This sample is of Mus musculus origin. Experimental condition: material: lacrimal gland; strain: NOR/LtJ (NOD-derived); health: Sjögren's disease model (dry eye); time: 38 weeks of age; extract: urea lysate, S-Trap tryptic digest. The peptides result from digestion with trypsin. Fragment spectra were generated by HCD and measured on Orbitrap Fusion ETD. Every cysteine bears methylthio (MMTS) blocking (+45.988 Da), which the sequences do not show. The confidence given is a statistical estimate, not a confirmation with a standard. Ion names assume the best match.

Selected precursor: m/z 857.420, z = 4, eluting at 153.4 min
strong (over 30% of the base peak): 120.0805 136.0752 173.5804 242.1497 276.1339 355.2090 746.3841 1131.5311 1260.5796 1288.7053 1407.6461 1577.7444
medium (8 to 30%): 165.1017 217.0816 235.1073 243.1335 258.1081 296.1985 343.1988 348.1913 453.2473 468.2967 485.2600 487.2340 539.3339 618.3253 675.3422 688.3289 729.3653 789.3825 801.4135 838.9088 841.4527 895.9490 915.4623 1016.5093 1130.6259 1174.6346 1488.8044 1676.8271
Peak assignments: 355.21 y3 | 468.30 y4 | 539.33 y5 | 688.33 y6 | 801.41 y7 | 915.46 y8 | 1016.51 y9 | 1131.53 y10 | 1260.58 y11 | 1407.65 y12 | 1577.74 y14 | 789.38 y14(2+) | 1676.83 y15 | 838.91 y15(2+) | 276.13 b2 | 618.33 b6 | 675.34 b7 | 746.38 b8 | 487.23 b5-H2O | 729.37 b8-NH3 | 841.45 b9-H2O | 217.08 int. SE | 235.11 int. AY | 242.15 int. LQ | 258.11 int. QE | 343.20 int. SAAI | 348.19 int. AYL | 120.08 F immonium | 136.08 Y immonium
Plausible peptides:
* FQSAAIGALQEASEAYLVGLFEDTNLCAIHAK, probability 99%
Modifications: only the fixed ones | Formula: C152H236N38O48S2 | Calculated monoisotopic mass: 3425.6636 Da | Share of listed intensity explained: 72% | Measured neutral mass: 3425.651 Da